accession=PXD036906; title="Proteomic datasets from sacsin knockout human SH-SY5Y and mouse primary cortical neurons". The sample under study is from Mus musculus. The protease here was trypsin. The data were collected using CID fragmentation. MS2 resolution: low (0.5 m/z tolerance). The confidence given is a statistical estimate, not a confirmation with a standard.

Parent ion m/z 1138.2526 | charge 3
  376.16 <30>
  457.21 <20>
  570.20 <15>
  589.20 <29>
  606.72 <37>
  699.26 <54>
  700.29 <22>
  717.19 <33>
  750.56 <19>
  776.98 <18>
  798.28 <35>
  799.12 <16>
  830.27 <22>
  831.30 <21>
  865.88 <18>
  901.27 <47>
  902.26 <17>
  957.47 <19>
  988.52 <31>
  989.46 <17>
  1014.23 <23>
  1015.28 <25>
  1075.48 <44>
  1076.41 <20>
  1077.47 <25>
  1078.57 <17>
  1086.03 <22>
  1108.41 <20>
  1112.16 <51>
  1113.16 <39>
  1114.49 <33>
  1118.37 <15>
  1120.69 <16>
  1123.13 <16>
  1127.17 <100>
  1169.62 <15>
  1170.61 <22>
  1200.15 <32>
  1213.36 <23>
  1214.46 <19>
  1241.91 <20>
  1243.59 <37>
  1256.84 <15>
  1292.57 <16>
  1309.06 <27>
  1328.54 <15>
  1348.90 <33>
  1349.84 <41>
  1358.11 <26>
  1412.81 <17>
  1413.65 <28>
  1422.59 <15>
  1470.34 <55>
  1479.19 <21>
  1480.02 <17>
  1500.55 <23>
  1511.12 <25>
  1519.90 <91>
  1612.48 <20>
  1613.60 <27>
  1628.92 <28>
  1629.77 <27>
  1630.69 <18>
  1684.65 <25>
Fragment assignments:
ion	m/z
y1 +K[TMT6plex]	376.16
y3 +NV	589.20
y4 +Q	717.19
y5 +L	830.27
y7 +SA	988.52
y8 +S	1075.48
y9 2+ +H	606.72
y13 2+	865.88
y15 2+ +LA	957.47
y17 2+ +QE	1086.03
y19 2+ +VE	1200.15
y22 2+ +VSE	1358.11
y23 2+ +E	1422.59
y24 2+ +L	1479.19
b3 +[TMT6plex]-NLL	570.20
b4 +E	699.26
b5 +V	798.28
b7 +SE	1014.23
b18 2+	1169.62
b19 2+ +S	1213.36
b20 2+ +S	1256.84
b21 2+ +A	1292.57
b22 2+ +L	1348.90
b23 2+ +Q	1412.81
b2 or y2-H2O	457.21
y6 or y14 2+	901.27
b4 iso1	700.29
b5 iso1	799.12
y7 iso1	989.46
y8 iso1	1076.41
Ranking:
- [TMT6plex]-NLLEVSEVEQELAC[Carbamidomethyl]QNDHSSALQNVK[TMT6plex] (confidence 99%)
PTMs: a TMT 6/10/11-plex tag on the N-terminus, carbamidomethylation on C14 and a TMT 6/10/11-plex tag on K26 | Formula: C138[13C]8H240N38[15N]2O51S | Calculated monoisotopic mass: 3411.7346 Da | Precursor error: +0.4 ppm | Bond coverage: 16 of 25 | Protein: Vacuolar protein sorting-associated protein 45 (Vps45, P97390) | Location: 346-371 | Measured neutral mass: 3411.736 Da